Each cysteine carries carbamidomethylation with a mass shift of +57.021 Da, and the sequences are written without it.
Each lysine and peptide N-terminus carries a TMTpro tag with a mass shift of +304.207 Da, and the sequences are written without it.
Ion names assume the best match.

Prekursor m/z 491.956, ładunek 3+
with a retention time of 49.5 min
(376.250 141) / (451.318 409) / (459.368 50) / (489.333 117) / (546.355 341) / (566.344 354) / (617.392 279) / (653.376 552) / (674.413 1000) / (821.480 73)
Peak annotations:
b5	674.413
y3	653.376
y1	451.318
y2	566.344
b3	546.355
b4	617.392
b1	376.250
b2	489.333
b6	821.480
Putative peptide: ALGAGFSDK
Confidence: 99%
Alternatives: none
Formula: C54[13C]14H110N12[15N]4O19
Explained intensity: 99%
Backbone bonds with an ion: 8 of 8
From protein: Trifunctional enzyme subunit beta, mitochondrial (HADHB, P55084)
Location: 120-128
Measured neutral mass: 1472.846 Da
Residues the ladder does not order: none

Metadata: Species sampled: Homo sapiens. Experimental condition: run type: fraction series; extract: whole proteome (no phospho-enrichment); tmt channels: vehicle (DMSO) or ALK inhibitor (AL1), monoculture or coculture with fibroblasts, 4 replicates each; fraction: 19. Peptides were produced with trypsin as the protease. Instrument = Q Exactive.